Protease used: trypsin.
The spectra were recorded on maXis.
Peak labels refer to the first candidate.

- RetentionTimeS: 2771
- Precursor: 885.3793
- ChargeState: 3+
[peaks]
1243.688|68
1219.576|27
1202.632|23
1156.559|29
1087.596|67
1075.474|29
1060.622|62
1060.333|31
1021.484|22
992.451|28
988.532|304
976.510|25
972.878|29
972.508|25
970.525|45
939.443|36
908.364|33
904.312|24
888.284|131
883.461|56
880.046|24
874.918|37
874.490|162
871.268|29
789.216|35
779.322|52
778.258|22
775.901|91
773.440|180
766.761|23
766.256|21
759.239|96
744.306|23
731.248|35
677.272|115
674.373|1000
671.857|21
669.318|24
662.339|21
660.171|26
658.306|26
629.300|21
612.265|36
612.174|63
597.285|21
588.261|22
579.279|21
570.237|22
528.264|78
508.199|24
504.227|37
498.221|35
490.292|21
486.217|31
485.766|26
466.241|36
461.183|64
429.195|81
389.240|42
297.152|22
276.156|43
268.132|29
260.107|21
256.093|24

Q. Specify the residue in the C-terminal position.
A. Lysine, K.

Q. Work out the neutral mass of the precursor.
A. 2653.116 Da, the result of (m/z minus 1.00728) times 3.

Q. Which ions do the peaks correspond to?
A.
mz,ion
276.156,y2 +EK
389.240,y3 +I
490.292,y4 +T
674.373,y6 +PS
773.440,y7 +V
874.490,y8 +T
988.532,y9 +N
1087.596,y10 +V
1202.632,y11 +D
260.107,b2 +VC[Carbamidomethyl]
461.183,b4 +NS
612.174,b5 +C[Trioxidation]
759.239,b6 +F
888.284,b7 +E
1060.333,b9 +GD
970.525,y9-H2O
485.766,y9-H2O++
671.857,y13-H2O++
874.918,y17-H2O++
939.443,y18-H2O++
871.268,b7-NH3
731.248,a6
528.264,int. PSTIE

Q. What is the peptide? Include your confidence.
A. VC[Carbamidomethyl]NSC[Trioxidation]FEGDSFGTDVNTVPSTIEK
Estimated confidence: 90%

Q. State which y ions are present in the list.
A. y2, y3, y4, y6, y7, y8, y9, y10 and y11.

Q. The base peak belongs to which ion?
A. Ion: y6. m/z: 674.373. Corresponds to the last 6 residues (PSTIEK), charge 1+.